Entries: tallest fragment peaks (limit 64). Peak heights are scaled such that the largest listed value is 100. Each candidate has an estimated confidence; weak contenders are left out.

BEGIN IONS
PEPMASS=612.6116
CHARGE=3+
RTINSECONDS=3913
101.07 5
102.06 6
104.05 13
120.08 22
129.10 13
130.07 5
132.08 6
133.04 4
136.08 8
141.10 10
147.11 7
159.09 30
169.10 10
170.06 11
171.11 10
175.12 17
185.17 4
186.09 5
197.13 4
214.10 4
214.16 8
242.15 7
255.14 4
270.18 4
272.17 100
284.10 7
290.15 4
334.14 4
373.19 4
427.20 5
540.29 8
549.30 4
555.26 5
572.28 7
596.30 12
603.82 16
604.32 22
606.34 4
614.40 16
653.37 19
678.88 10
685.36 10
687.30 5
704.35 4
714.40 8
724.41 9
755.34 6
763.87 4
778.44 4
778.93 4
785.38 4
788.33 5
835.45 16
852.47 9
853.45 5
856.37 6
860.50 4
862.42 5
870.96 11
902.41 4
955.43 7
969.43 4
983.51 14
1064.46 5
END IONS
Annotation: 175.12 y1+, 272.17 y2+, 572.28 y5+, 687.30 y6+, 1064.46 y9+, 255.14 y2-NH3+, 555.26 y5-NH3+, 284.10 b2-NH3+, 755.34 b6-NH3+, 902.41 b7-NH3+, 102.06 imm E, 120.08 imm F, 159.09 imm W
Possible identities:
* WNEDKVFETDNADPR [probable, 90%]
Formula: C79H114N22O29 | Theoretical neutral mass: 1834.8122 Da | Precursor error: +0.4 ppm | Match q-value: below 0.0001 | Precursor neutral mass: 1834.813 Da

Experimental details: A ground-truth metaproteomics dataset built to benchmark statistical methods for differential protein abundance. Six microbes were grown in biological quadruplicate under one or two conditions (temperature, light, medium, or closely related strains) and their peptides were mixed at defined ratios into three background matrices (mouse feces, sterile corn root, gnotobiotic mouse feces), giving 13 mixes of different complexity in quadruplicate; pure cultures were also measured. Digestion of the proteins employed trypsin. Spectra from Orbitrap Exploris 480, fragmentation method HCD.